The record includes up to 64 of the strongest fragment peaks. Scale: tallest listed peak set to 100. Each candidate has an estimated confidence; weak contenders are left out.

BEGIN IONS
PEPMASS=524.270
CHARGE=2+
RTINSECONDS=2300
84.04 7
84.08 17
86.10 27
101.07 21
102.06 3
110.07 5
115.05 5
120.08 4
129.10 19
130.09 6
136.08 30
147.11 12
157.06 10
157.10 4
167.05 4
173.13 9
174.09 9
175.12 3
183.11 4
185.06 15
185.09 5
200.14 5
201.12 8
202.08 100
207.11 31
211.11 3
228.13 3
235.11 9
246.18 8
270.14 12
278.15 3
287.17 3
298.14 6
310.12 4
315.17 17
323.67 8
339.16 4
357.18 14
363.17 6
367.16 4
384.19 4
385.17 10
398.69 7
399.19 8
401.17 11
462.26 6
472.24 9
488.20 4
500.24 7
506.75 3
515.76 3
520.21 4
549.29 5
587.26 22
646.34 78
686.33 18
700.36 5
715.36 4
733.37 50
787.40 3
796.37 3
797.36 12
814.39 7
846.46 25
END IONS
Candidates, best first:
- SNLSPSSEVK (very high, 99%)
Modified residues: none | Theoretical neutral mass: 1046.5244 Da | Backbone bonds with an ion: 7 of 9
Identified fragments: y1 147.11; y2 246.18; y4 462.26; y5 549.29; y6 646.34; y6 2+ 323.67; y7 733.37; y8 846.46; b2 202.08; b3 315.17; y1-H2O 129.10; y1-NH3 130.09; y7-H2O 715.36; y9-NH3 2+ 472.24; b2-NH3 185.06; b3-NH3 298.14; b4-H2O 384.19; b4-NH3 385.17; a2 174.09; a3 287.17; prec-NH3 2+ 515.76; internal SP-CO 157.10; internal LS-CO 173.13; internal LS-H2O 183.11; internal SP 185.09; internal NL-CO 200.14; internal LS 201.12; internal NL 228.13; internal PSSE 401.17; internal PSSEV 500.24; immonium E-H2O 84.04; immonium K-NH3 84.08; immonium L/I 86.10; immonium E 102.06

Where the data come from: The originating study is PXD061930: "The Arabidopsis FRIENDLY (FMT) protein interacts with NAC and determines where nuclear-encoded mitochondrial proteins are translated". The sample is from Arabidopsis thaliana. Recorded for this sample: material: seedlings; time: 8 days growth, 6 h biotin labelling; medium: liquid medium; extract: streptavidin-purified biotinylated proteins, on-bead trypsin digest. The proteins had been digested by trypsin. The instrument used was Q Exactive Plus.